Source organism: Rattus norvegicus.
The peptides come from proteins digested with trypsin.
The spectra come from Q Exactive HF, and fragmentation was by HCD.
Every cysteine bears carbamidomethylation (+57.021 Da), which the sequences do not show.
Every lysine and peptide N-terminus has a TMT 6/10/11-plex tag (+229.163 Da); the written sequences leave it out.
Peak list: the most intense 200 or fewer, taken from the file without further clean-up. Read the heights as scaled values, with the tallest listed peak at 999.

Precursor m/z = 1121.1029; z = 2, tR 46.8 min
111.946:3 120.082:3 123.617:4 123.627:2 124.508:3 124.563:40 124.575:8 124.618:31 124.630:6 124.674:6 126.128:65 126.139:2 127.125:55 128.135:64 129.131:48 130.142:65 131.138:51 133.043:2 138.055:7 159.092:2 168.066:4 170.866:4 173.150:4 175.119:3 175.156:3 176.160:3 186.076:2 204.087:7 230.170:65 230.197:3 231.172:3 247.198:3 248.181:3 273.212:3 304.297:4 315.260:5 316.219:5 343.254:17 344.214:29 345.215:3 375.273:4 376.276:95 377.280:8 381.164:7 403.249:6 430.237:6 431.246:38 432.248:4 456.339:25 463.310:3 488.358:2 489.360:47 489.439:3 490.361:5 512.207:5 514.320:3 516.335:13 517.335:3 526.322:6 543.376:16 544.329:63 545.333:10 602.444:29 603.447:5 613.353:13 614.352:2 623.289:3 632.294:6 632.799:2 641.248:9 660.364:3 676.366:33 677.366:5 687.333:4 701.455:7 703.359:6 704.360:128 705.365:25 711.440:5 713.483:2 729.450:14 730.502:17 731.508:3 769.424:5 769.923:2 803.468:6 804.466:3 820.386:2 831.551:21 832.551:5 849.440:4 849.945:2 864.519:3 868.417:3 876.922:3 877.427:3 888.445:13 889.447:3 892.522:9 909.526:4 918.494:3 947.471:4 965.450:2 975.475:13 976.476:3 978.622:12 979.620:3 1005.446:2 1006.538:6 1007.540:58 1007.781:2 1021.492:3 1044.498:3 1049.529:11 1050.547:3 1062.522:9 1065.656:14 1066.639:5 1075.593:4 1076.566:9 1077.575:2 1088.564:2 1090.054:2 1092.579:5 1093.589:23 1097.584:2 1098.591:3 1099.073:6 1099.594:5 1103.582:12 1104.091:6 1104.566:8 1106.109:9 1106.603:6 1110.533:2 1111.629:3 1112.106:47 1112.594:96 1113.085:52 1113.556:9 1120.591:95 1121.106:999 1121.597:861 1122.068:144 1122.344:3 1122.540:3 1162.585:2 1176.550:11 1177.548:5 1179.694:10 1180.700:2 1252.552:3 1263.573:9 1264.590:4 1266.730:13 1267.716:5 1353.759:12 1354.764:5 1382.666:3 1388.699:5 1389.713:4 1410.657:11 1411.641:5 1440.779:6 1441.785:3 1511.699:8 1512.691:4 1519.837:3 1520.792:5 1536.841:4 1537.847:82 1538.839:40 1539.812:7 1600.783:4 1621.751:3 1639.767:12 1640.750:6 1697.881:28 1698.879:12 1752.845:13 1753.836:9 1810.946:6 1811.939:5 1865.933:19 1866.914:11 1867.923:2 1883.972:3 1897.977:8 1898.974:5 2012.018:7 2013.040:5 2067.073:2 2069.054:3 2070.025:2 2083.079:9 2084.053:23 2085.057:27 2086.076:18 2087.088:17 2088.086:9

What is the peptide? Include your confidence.
NSLCPSSSNSFTQLLK [almost certain]

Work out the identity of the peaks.
y1 +K: 376.28
y2 +L: 489.36
y3 +L: 602.44
y4 +Q: 730.50
y5 +T: 831.55
y6 +F: 978.62
y7 +S: 1065.66
y8 +N: 1179.69
y9 +S: 1266.73
y10 +S: 1353.76
y11 +S: 1440.78
y12 +P: 1537.85
y12^2: 769.42
y13 +C: 1697.88
y13^2: 849.44
y14 +L: 1810.95
y15 +S: 1897.98
b1 +N: 344.21
b2 +S: 431.25
b3 +L: 544.33
b4 +C: 704.36
b6 +PS: 888.45
b7 +S: 975.48
b9 +SN: 1176.55
b10 +S: 1263.57
b11 +F: 1410.66
b12 +T: 1511.70
b13 +Q: 1639.77
b14 +L: 1752.85
b15 +L: 1865.93
y4-17: 713.48
y12-18: 1519.84
b3-18: 526.32
b4-17: 687.33
b8-18: 1044.50
b13-18: 1621.75
a1: 316.22
a2: 403.25
a3: 516.34
a4: 676.37
a11: 1382.67
precursor-18^2: 1112.11
precursor-17^2: 1112.59
precursor^2: 1121.11
immonium F: 120.08
immonium C(cam): 133.04
whole tag: 230.17
reporter: 126.13
reporter: 127.13
reporter: 128.14
reporter: 129.13
reporter: 130.14
reporter: 131.14
whole tag iso1: 231.17
b1 iso1: 345.22
y1 iso1: 377.28
b2 iso1: 432.25
y2 iso1: 490.36
a3 iso1: 517.34
b3 iso1: 545.33
y3 iso1: 603.45
a4 iso1: 677.37
b4 iso1: 705.37
y4 iso1: 731.51
y12^2 iso1: 769.92
y5 iso1: 832.55
y13^2 iso1: 849.95
b6 iso1: 889.45
b7 iso1: 976.48
y6 iso1: 979.62
b9 iso1: 1177.55
y8 iso1: 1180.70
y10 iso1: 1354.76
y11 iso1: 1441.79
b12 iso1: 1512.69
y12 iso1: 1538.84
y13 iso1: 1698.88
b14 iso1: 1753.84
y14 iso1: 1811.94
y15 iso1: 1898.97